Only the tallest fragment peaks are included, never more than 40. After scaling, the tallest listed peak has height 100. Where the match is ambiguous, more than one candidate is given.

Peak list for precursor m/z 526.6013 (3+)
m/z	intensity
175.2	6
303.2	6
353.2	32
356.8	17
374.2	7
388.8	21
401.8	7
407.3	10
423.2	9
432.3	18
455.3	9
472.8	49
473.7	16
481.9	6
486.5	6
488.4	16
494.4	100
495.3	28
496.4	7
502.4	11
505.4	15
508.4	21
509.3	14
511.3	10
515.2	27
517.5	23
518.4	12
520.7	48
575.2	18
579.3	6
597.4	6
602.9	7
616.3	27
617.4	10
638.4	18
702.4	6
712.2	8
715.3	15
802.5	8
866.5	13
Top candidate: (+229.16)-AEQM(+15.99)ASVQNAQR, probability 99%
Modified residues: a TMT 6/10/11-plex tag on the N-terminus and oxidation on M4
Formula: C60[13C]4H109N20[15N]O23S
Calculated monoisotopic mass: 1576.7830 Da
Precursor error: -0.6 ppm
Explained intensity: 48%
Backbone bonds with an ion: 9 of 11
Protein's organism: Homo sapiens
Observed mass: 1576.782 Da
Order not shown by the fragments: A1-E2, Q3-M4
Ions assigned:
175.2	6	y1
303.2	6	y2
353.2	32	b4(2+)
356.8	17	?
374.2	7	y3
388.8	21	b5(2+)
401.8	7	y7(2+)
407.3	10	?
423.2	9	b6-H2O(2+)
432.3	18	b6(2+)
455.3	9	?
472.8	49	b7-H2O(2+)
473.7	16	?
481.9	6	b7(2+)
486.5	6	?
488.4	16	y4
494.4	100	?
495.3	28	?
496.4	7	?
502.4	11	?
505.4	15	?
508.4	21	?
509.3	14	?
511.3	10	?
515.2	27	?
517.5	23	?
518.4	12	?
520.7	48	parent-H2O(3+)
575.2	18	y10(2+)
579.3	6	?
597.4	6	?
602.9	7	b9(2+)
616.3	27	y5
617.4	10	y5+i
638.4	18	b10(2+)
702.4	6	b11(2+)
712.2	8	?
715.3	15	y6
802.5	8	y7
866.5	13	?

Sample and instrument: Source species: Homo sapiens. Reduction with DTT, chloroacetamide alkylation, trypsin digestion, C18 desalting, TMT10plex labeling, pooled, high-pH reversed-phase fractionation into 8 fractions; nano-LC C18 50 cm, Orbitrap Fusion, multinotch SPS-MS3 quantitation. Protease: trypsin. Run on Orbitrap Fusion, fragmented with CID. Fragment masses are of low resolution, good to about 0.5 m/z.